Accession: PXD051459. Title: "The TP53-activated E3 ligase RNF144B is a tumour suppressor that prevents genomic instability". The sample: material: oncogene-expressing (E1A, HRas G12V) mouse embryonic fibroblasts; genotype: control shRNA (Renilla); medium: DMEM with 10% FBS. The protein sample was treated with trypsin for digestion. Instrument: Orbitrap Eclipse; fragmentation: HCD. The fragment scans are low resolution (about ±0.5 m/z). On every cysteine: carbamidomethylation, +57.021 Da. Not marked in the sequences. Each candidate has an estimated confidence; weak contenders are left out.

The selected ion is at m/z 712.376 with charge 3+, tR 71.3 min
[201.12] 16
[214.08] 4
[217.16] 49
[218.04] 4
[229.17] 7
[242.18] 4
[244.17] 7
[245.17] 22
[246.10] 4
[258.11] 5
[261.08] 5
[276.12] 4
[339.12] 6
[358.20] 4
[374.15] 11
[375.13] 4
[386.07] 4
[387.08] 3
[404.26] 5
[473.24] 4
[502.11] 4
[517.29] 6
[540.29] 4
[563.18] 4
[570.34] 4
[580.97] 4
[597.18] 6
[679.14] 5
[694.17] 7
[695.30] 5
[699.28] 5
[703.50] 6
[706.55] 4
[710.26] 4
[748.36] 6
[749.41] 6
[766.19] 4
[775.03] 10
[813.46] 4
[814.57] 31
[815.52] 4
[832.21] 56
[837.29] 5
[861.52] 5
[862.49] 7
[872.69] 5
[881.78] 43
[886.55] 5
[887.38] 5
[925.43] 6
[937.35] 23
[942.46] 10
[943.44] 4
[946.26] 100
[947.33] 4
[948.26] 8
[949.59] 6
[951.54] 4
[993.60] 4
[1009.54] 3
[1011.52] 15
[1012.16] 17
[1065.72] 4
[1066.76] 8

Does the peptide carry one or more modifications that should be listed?
Modifications to report: none.

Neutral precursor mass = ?
The expression (m/z − 1.00728) × 3 evaluates to 2134.106 Da.

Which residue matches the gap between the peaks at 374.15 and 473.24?
The gap equals 99.09 and corresponds to valine (V), which has a residue mass of 99.07.

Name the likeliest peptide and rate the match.
1) LMEVNENILHQPSLLQEK, 99%

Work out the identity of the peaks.
a2 = 217.16, b2 = 245.17, y2-H2O = 258.11, y2 = 276.12, b3 = 374.15, b3 iso1 = 375.13, y3 = 404.26, b4 = 473.24, y4 = 517.29, y9++ = 540.29, y13++ = 775.03, y7 = 814.57, y7 iso1 = 815.52, y14++ = 832.21, y15++ = 881.78, y16-H2O++ or y16-NH3++ = 937.35, y8 = 942.46, y16++ = 946.26, y17++ = 1011.52

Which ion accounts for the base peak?
The peak at m/z 946.26 is the ion y16++, which here means the last 16 residues (EVNENILHQPSLLQEK), charge 2+.

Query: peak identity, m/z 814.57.
For m/z 814.57, the assignment is y7: the last 7 residues (PSLLQEK), charge 1+.

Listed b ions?
b2, b3 and b4.